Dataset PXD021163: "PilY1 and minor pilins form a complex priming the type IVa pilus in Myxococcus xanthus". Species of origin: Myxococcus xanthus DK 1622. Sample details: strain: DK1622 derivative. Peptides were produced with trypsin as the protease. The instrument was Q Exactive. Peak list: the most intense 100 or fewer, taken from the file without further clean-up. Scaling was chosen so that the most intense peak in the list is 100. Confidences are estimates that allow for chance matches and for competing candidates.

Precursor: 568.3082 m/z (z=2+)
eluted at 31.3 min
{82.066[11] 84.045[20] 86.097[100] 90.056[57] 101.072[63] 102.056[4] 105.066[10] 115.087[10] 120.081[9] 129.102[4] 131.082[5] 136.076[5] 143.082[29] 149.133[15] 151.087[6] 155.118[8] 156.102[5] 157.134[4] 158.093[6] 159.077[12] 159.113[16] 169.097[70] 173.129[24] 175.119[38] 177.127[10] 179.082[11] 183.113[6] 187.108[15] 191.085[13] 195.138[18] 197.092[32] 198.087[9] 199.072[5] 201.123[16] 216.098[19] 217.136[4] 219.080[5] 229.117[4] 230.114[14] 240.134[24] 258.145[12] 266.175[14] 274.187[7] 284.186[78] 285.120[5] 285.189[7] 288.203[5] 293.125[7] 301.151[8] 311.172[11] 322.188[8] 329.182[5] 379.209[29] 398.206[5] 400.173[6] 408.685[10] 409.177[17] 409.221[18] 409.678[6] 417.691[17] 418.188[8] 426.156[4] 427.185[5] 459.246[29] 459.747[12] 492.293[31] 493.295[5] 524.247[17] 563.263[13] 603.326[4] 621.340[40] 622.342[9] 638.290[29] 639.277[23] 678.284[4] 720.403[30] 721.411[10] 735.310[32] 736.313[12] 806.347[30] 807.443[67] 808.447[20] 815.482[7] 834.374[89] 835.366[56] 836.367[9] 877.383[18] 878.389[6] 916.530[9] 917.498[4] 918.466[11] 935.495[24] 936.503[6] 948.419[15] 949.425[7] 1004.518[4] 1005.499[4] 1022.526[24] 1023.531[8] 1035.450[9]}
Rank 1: LSQSVELGFR, 99%
PTMs: none; Chemical formula: C50H82N14O16; Calculated mass: 1134.6033 Da; Cleavages seen: 9 of 9; Species: Myxococcus xanthus; Stretches of unproven order: none
Peak labels: 175.119 y1, 322.188 y2, 379.209 y3, 492.293 y4, 621.340 y5, 311.172 y5++, 720.403 y6, 807.443 y7, 935.495 y8, 1022.526 y9, 201.123 b2, 329.182 b3, 158.093 y1-NH3, 603.326 y5-H2O, 918.466 y8-NH3, 459.246 y8-H2O++, 1004.518 y9-H2O, 1005.499 y9-NH3, 183.113 b2-H2O, 398.206 b4-H2O, 173.129 a2, 84.045 Imm-E-H2O, 86.097 Imm-L/I, 101.072 Imm-Q, 102.056 Imm-E, 120.081 Imm-F, 459.747 y8-H2O++ iso1, 493.295 y4 iso1, 622.342 y5 iso1, 721.411 y6 iso1, 808.447 y7 iso1, 936.503 y8 iso1, 1023.531 y9 iso1
Further peaks fit a co-eluting peptide: VSAAAGDC[Carbamidomethyl]EVR, charge 2, m/z 567.76; its peaks: 187.108 b2, 258.145 b3, 274.187 y2, 563.263 y4, 678.284 y5, 735.310 y6, 806.347 y7, 877.383 y8, 948.419 y9, 1035.450 y10